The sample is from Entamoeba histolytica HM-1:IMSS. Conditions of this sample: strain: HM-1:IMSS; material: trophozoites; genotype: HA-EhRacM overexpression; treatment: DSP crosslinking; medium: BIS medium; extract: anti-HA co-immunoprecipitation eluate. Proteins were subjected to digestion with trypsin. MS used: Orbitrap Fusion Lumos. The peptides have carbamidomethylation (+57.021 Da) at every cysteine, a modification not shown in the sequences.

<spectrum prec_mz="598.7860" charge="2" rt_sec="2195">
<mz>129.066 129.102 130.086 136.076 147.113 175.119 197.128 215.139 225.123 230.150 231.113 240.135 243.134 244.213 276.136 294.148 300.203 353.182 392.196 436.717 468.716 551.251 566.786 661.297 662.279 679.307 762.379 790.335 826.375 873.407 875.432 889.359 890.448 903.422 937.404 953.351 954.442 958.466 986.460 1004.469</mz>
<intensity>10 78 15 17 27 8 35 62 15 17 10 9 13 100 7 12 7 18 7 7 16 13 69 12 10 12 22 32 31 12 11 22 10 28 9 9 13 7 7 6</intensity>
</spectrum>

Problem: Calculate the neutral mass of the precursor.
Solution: Evaluating 2 × (m/z − 1.00728) gives 1195.557 Da.

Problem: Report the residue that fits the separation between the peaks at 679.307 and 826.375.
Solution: Gap 147.068: phenylalanine (F), residue mass 147.068.

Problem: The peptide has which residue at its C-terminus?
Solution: K, lysine.

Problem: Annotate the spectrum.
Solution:
147.113: y1
551.251: y4
679.307: y5
826.375: y6
954.442: y7
243.134: b2
129.102: y1-H2O
130.086: y1-NH3
661.297: y5-H2O
662.279: y5-NH3
762.379: y6-CH4SO
937.404: y7-NH3
468.716: y7-H2O^2
225.123: b2-H2O
353.182: b3-H2O
986.460: b8-CH4SO
215.139: a2
566.786: prec-CH4SO^2

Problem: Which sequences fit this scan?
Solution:
1) EIQFQM[+15.9949]QEK (99%)

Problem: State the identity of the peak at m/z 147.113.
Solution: It is y1 at m/z 147.113: the last residue (K), charge 1+.

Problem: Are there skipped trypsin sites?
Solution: Zero.

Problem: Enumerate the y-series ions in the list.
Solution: y1, y4, y5, y6 and y7.